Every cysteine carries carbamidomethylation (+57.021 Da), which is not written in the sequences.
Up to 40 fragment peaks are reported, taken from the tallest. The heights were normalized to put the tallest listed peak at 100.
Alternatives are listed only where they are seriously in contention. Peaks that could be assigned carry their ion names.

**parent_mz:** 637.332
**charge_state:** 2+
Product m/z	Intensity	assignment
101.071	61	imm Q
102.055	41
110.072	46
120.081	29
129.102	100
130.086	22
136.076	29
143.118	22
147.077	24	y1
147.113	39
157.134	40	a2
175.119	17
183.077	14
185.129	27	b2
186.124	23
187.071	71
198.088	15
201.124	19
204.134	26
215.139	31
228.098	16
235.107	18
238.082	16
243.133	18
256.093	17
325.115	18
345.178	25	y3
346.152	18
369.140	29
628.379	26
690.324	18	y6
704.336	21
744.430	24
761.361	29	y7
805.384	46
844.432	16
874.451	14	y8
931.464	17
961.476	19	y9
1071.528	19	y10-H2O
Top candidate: ALQSLACGKPTQ (near certain, 99%)
Elemental formula: C53H92N16O18S
Calculated monoisotopic mass: 1272.6496 Da
Cleavages seen: 7 of 11
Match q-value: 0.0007
Observed mass: 1272.649 Da
Cleavage: one end was not made by the enzyme
Order taken from the database: A1-L2, C7-K9, P10-T11

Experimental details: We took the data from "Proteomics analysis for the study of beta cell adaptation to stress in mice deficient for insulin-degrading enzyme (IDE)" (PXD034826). The biological source of the sample is Mus musculus. Sample conditions: strain: NOD; material: pancreatic islets. The protein sample was treated with trypsin for digestion. Note that the instrument was timsTOF. Charge deconvolution was applied to those fragments whose charge was readable.